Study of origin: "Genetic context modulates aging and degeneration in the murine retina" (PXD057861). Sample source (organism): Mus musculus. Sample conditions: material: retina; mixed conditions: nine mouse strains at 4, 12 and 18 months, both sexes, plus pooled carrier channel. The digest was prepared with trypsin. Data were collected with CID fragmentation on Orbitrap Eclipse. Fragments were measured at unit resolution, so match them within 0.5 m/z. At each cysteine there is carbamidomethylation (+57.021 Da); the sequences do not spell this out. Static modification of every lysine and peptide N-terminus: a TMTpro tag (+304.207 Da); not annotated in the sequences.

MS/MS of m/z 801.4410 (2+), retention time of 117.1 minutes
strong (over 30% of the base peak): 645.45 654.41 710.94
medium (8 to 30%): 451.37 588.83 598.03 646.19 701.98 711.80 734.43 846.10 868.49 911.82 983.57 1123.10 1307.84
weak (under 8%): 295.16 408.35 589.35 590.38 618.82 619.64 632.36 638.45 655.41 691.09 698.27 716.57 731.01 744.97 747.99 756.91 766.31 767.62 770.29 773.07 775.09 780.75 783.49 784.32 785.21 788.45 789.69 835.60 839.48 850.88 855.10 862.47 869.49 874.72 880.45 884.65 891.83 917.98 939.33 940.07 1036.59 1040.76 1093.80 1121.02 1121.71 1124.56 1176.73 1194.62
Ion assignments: {"y2 +LY": 295.16, "y3 +I": 408.35, "y7": 734.43, "y8 +T": 835.60, "b3 +GIY": 638.45, "b4 +E": 767.62, "b5 +T": 868.49, "b7 +PA": 1036.59, "b8 +G": 1093.80, "b9 +T": 1194.62, "b10 +I": 1307.84, "y7-H2O": 716.57, "b9-H2O": 1176.73, "b5 13C": 869.49}
Putative peptide: GIYETPAGTILY (0.90)
Modified residues: only the fixed ones
Calculated monoisotopic mass: 1600.8673 Da
Bond coverage: 7 of 11
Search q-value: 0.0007
Source protein: Argininosuccinate synthase (Ass1, P16460)
Organism: Mus musculus
Precursor neutral mass: 1600.867 Da